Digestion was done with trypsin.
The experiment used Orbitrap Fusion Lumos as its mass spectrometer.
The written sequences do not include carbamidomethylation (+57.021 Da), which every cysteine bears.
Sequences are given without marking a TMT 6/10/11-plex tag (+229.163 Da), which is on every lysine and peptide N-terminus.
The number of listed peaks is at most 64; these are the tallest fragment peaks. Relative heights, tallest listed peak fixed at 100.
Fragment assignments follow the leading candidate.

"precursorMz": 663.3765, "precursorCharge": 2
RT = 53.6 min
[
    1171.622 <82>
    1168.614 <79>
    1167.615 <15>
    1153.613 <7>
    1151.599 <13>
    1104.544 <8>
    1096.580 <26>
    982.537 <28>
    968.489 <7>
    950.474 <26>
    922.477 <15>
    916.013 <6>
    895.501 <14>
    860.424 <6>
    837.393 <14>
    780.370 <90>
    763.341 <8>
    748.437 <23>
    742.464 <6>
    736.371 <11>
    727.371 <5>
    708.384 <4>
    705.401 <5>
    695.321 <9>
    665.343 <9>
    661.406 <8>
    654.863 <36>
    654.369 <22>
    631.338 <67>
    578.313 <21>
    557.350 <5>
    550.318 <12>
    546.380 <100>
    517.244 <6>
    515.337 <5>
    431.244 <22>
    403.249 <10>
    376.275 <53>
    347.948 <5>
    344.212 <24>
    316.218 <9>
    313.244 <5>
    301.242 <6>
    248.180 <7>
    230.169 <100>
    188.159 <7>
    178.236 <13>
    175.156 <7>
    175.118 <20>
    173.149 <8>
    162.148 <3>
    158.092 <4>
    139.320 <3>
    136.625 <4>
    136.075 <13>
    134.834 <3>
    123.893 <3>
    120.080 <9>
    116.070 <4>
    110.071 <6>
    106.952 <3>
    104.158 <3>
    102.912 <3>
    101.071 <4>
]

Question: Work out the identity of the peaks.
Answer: {"376.275": "y1 +K", "546.380": "y3 +GL", "661.406": "y4 +D", "748.437": "y5 +S", "895.501": "y6 +F", "982.537": "y7 +S", "344.212": "b1 +N", "431.244": "b2 +S", "578.313": "b3 +F", "665.343": "b4 +S", "780.370": "b5 +D", "837.393": "b6 +G", "950.474": "b7 +L", "763.341": "b5-NH3", "316.218": "a1", "403.249": "a2", "550.318": "a3", "922.477": "a7", "654.369": "parent-H2O++", "654.863": "parent-NH3++", "120.080": "imm(F)", "230.169": "intact tag"}

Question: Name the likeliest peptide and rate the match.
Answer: NSFSDGLK 0.99

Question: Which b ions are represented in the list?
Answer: b1, b2, b3, b4, b5, b6 and b7.